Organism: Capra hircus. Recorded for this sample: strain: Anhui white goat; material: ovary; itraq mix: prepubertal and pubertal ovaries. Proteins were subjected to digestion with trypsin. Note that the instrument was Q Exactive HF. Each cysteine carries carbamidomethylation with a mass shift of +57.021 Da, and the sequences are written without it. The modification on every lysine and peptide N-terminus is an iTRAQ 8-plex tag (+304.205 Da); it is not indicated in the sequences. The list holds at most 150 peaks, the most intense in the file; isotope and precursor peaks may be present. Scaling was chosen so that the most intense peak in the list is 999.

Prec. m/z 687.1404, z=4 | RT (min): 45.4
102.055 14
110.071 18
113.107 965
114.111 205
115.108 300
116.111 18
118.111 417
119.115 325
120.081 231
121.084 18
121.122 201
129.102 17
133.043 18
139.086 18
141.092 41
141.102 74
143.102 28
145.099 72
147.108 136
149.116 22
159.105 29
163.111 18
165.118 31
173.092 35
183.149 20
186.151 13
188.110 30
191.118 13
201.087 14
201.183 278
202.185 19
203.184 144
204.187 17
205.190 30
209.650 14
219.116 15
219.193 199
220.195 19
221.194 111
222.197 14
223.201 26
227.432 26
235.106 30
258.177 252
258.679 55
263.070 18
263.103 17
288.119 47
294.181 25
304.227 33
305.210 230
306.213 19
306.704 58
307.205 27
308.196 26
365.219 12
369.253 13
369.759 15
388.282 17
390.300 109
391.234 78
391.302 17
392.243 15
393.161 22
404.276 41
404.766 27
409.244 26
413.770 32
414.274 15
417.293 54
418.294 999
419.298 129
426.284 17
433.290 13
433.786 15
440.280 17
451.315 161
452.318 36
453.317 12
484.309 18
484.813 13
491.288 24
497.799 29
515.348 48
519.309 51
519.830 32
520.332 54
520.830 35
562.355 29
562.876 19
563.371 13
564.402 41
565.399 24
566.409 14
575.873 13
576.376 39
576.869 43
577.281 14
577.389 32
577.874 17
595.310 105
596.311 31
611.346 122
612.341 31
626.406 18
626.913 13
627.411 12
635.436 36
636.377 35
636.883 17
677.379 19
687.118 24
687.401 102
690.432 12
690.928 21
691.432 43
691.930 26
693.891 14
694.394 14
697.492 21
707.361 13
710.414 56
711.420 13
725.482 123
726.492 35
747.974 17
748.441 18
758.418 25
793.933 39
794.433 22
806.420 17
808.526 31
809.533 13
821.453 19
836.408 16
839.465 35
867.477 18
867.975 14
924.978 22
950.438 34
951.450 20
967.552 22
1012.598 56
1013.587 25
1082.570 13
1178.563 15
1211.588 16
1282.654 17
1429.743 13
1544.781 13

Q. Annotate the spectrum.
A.
451.315  y1 +K
611.346  y2 +C
710.414  y3 +V
839.465  y4 +E
636.377  y5²⁺ +K
693.891  y6²⁺ +D
758.418  y7²⁺ +E
793.933  y8²⁺ +A
867.477  y9²⁺ +F
924.978  y10²⁺ +D
418.294  b1 +L
515.348  b2 +P
725.482  b4 +PL
1012.598  b7 +TAD
821.453  y4-H2O
808.526  b5-H2O
390.300  a1
697.492  a4
288.119  internal-TAD
308.196  internal-PPL
409.244  internal-PPLT
595.310  internal-PPLTAD
806.420  internal-EDKE
102.055  immonium E
133.043  immonium C(cam)
305.210  whole tag
113.107  reporter ion
114.111  reporter ion
115.108  reporter ion
116.111  reporter ion
118.111  reporter ion
119.115  reporter ion
121.122  reporter ion
306.213  whole tag 13C
391.302  a1 13C
419.298  b1 13C
452.318  y1 13C
453.317  y1 13C2
596.311  internal-PPLTAD 13C
636.883  y5²⁺ 13C
694.394  y6²⁺ 13C
711.420  y3 13C
726.492  b4 13C
794.433  y8²⁺ 13C
809.533  b5-H2O 13C
867.975  y9²⁺ 13C

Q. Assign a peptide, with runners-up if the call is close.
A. LPPLTADFAEDKEVCK
Confidence: 90%